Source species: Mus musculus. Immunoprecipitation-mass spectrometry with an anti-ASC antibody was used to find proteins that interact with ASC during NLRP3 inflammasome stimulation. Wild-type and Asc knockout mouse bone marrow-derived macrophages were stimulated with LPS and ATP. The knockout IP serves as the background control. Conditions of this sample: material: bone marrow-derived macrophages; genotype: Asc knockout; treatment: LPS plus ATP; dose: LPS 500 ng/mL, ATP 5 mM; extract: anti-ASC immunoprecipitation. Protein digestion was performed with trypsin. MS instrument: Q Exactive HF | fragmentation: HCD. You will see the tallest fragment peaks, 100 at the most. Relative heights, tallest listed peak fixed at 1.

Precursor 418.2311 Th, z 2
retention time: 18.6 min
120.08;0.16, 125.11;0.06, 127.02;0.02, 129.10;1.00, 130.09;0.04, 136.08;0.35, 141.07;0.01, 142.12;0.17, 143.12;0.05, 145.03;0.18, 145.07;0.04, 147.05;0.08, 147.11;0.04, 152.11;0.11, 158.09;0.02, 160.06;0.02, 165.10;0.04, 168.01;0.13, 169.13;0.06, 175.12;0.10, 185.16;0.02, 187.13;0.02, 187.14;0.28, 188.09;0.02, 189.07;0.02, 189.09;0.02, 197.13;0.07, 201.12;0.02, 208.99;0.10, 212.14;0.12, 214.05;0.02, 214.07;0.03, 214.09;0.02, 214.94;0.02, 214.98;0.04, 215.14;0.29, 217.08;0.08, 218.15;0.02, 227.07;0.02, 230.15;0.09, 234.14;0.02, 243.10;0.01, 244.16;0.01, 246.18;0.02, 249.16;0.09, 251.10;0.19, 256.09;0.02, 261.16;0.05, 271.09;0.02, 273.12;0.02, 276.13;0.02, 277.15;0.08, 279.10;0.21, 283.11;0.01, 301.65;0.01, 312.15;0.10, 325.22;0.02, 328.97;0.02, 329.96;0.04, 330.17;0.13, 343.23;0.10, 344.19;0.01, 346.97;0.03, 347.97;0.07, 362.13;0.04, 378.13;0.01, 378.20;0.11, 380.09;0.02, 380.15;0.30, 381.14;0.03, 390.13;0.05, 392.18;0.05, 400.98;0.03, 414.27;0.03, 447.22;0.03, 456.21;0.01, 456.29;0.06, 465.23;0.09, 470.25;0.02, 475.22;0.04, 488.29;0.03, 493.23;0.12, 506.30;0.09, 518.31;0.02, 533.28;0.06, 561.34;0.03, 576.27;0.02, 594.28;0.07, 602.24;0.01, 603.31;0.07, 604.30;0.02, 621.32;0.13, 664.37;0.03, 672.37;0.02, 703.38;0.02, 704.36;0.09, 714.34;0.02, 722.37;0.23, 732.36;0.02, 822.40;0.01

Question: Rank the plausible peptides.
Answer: LTDM(+15.99)LVK
Match probability: 0.95
Alternative assignments: n/a

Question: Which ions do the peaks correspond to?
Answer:
129.10 → y1-H2O
130.09 → y1-NH3
147.11 → y1
187.14 → a2
197.13 → b2-H2O
215.14 → b2
246.18 → y2
312.15 → b3-H2O
330.17 → b3
475.22 → internal DM(+15.99)LV
488.29 → y4-H2O
506.30 → y4
603.31 → y5-H2O
604.30 → y5-NH3
621.32 → y5
704.36 → y6-H2O
722.37 → y6

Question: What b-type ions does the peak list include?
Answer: b2 and b3.

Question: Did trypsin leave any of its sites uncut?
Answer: None present.